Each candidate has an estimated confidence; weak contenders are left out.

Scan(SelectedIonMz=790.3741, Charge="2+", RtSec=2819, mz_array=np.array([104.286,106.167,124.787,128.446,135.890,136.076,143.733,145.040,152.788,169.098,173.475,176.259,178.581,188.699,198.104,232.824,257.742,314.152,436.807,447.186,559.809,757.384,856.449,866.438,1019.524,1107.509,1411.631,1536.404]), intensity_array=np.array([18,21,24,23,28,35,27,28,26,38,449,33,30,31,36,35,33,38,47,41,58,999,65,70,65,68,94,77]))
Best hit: APYDNYVPSAPERT (fairly confident, 90%)
Molecular formula: C70H102N18O24
Explained intensity: 54%
Cleavages seen: 5 of 13
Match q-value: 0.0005
Protein: Platelet-derived growth factor receptor beta (PDGFRB, P09619)
Order not fixed by the main ion series: A1-P2, Y3-D4, P8-T14
Assignments:
136.076 → imm(Y)
169.098 → b2
314.152 → b3-H2O
447.186 → b4
757.384 → y7
856.449 → y8
1019.524 → y9
1411.631 → y12

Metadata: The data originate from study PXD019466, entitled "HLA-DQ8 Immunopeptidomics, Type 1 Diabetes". The sample comes from Homo sapiens. Experimental condition: material: B lymphoblastoid cells (EBV-transformed), HLA-DQ8 immunopurified peptides; extract: anti-HLA-DQ immunoaffinity, acid elution. Protease: none. Instrument for these spectra: Orbitrap Fusion.